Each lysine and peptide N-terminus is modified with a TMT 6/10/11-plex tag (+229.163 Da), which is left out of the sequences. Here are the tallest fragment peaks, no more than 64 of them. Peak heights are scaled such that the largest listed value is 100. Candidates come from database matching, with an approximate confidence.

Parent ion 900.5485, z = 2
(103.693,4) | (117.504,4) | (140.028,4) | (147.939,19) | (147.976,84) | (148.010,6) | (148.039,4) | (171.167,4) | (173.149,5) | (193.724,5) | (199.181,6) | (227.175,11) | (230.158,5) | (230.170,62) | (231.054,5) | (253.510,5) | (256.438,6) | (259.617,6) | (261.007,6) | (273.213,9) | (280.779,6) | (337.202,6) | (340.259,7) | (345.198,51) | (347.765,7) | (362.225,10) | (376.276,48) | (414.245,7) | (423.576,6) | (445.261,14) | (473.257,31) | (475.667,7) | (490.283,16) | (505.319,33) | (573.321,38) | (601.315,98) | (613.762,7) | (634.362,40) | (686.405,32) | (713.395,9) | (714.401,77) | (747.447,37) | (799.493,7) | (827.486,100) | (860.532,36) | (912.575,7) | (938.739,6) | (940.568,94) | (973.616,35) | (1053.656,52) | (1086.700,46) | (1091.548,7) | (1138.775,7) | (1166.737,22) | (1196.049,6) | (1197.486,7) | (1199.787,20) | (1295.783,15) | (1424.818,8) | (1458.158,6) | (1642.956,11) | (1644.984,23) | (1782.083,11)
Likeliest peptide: DQQILLLLEEK
Probability: 99%
PTMs: only the fixed ones | Molecular formula: C76[13C]8H144N16[15N]2O24 | Calculated mass: 1799.0810 Da | Error: +0.8 ppm | Matched intensity: 75% | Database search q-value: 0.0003 | Measured neutral mass: 1799.082 Da | Order not fixed by the main ion series: none
Fragment ions:
m/z 199.181: int(IL-CO)
m/z 227.175: int(IL)
m/z 230.170: tag ion
m/z 340.259: int(ILL)
m/z 345.198: b1
m/z 376.276: y1
m/z 445.261: a2
m/z 473.257: b2
m/z 505.319: y2
m/z 573.321: a3
m/z 601.315: b3
m/z 634.362: y3
m/z 686.405: a4
m/z 714.401: b4
m/z 747.447: y4
m/z 799.493: a5
m/z 827.486: b5
m/z 860.532: y5
m/z 912.575: a6
m/z 940.568: b6
m/z 973.616: y6
m/z 1053.656: b7
m/z 1086.700: y7
m/z 1166.737: b8
m/z 1199.787: y8
m/z 1295.783: b9
m/z 1424.818: b10

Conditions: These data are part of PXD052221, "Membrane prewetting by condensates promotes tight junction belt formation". In terms of species, the sample is from Canis lupus familiaris. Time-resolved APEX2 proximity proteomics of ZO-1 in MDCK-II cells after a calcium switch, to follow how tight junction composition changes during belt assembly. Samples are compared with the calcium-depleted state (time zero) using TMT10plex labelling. Sample conditions: strain: MDCK-II. The digestion used trypsin. Instrument for these spectra: Orbitrap Fusion Lumos.